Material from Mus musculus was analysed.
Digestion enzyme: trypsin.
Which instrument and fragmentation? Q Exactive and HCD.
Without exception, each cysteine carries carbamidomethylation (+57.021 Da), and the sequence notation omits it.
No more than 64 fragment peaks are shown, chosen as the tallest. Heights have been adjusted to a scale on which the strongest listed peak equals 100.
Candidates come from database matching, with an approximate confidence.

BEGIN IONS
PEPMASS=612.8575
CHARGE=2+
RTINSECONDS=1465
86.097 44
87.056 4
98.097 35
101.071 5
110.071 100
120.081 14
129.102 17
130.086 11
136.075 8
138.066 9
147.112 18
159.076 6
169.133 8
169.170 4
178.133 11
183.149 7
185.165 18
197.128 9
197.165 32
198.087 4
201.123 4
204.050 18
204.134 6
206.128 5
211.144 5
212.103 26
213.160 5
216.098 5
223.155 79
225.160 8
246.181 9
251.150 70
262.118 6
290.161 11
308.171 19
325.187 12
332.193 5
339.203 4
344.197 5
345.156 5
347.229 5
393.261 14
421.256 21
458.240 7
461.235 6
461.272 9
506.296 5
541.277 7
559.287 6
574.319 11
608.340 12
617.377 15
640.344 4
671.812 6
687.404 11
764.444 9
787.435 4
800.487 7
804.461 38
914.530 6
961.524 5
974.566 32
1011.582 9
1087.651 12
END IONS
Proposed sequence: HLGLPVFNTVK - firm, 99%
Monoisotopic mass: 1223.7026 Da
Error: -1.8 ppm
Intensity explained: 68%
Species: Mus musculus
Observed mass: 1223.700 Da
Stretches of unproven order: P5-V6
Fragment annotation: 147.112 y1 +K, 246.181 y2 +V, 347.229 y3 +T, 461.272 y4 +N, 608.340 y5 +F, 804.461 y7 +PV, 974.566 y9 +GL, 1087.651 y10 +L, 251.150 b2 +HL, 308.171 b3 +G, 421.256 b4 +L, 617.377 b6 +PV, 764.444 b7 +F, 129.102 y1-H2O, 130.086 y1-NH3, 787.435 y7-NH3, 290.161 b3-H2O, 961.524 b9-H2O, 223.155 a2, 393.261 a4, 169.133 int PV-CO, 183.149 int LP-CO, 197.128 int PV, 198.087 int NT-H2O, 201.123 int TV, 211.144 int LP, 216.098 int NT, 262.118 int FN, 344.197 int PVF, 458.240 int PVFN, 559.287 int PVFNT, 86.097 Imm-L/I, 87.056 Imm-N, 110.071 Imm-H, 120.081 Imm-F
Another precursor seems to contribute: IVPNILLEQGK [z=2] - 204.134 y2, 213.160 b2, 332.193 y3, 461.235 y4, 574.319 y5, 687.404 y6, 800.487 y7, 914.530 y8, 1011.582 y9